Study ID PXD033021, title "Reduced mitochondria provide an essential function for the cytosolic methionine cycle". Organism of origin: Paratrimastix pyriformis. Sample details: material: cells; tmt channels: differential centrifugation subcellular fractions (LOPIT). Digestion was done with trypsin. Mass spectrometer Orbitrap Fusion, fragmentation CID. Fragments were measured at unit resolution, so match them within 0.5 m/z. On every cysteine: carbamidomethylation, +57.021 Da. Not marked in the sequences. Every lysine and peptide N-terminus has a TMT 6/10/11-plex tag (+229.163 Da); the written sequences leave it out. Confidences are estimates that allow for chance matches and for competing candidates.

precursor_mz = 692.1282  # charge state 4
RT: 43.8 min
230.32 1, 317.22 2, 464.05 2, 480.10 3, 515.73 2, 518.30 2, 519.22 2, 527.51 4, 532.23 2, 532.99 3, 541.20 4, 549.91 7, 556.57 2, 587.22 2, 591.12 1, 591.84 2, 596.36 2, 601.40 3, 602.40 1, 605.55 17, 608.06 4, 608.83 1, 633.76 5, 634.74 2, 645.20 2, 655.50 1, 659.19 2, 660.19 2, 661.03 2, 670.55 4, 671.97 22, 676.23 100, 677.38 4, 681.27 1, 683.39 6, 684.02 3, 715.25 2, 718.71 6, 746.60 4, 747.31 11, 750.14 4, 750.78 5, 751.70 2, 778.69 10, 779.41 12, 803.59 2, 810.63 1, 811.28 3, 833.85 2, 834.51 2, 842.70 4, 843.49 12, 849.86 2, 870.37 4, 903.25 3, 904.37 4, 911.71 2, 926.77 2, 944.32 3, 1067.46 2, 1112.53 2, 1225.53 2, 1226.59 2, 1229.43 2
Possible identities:
1) QTQQQTHQGPILM[Oxidation]SGQRPQK	99%
Modifications: oxidation on M13
Chemical formula: C111[13C]8H199N35[15N]2O36S
Share of listed intensity explained: 16%
Measured neutral mass: 2764.484 Da
Order not fixed by the main ion series: Q1-Q3, H7-Q8, P10-R17, P18-K20
Ion assignments: b3 at 587.22; y3 at 601.40; b8^2+ at 605.55; y11^2+ at 750.78; y12^2+ at 779.41; b5 at 843.49; b6 at 944.32